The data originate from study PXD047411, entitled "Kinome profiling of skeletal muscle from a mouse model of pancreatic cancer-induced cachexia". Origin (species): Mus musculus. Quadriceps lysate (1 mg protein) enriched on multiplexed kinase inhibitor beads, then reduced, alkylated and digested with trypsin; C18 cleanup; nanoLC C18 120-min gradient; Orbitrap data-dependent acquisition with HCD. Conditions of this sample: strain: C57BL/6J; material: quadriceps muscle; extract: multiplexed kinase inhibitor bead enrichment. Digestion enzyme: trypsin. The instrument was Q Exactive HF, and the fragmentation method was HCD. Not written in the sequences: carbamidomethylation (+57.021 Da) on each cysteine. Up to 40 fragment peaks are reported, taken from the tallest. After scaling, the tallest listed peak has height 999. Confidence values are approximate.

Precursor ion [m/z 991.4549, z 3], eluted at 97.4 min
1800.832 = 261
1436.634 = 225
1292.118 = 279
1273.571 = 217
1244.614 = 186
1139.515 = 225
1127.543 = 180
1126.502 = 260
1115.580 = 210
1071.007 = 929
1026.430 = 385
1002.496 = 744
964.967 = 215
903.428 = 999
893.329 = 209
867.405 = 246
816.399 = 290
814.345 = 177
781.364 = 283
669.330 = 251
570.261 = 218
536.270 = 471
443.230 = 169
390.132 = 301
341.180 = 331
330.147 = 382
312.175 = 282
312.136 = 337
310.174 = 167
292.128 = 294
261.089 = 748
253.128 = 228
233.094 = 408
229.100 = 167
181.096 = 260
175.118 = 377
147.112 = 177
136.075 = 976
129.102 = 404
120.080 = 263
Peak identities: 175.118 [y1 +R], 312.175 [y2 +H], 570.261 [y4 +EE], 669.330 [y5 +V], 816.399 [y6 +F], 903.428 [y7 +S], 1002.496 [y8 +V], 1115.580 [y9 +I], 1244.614 [y10 +E], 1800.832 [y15], 964.967 [y16^2 +K], 1071.007 [y18^2 +PD], 1127.543 [y19^2 +I], 1292.118 [y22^2 +PMT], 261.089 [b2 +ME], 390.132 [b3 +E], 814.345 [b7-H2O], 1026.430 [b9-H2O], 233.094 [a2], 229.100 [PM internal], 312.136 [PMT-H2O internal], 330.147 [PMT internal], 341.180 [PDK internal], 443.230 [PMTI internal], 120.080 [imm(F)]
Call: MEEPMTIPDKPNSEEEIVSFVEEHR
Probability correct: 0.99
Mods: none | Formula: C127H198N32O46S2 | Theoretical neutral mass: 2971.3579 Da | Protein's organism: Mus musculus | Cleavage: one end was not made by the enzyme | Order not shown by the fragments: M1-E2, P4-T6, P8-D9, P11-E15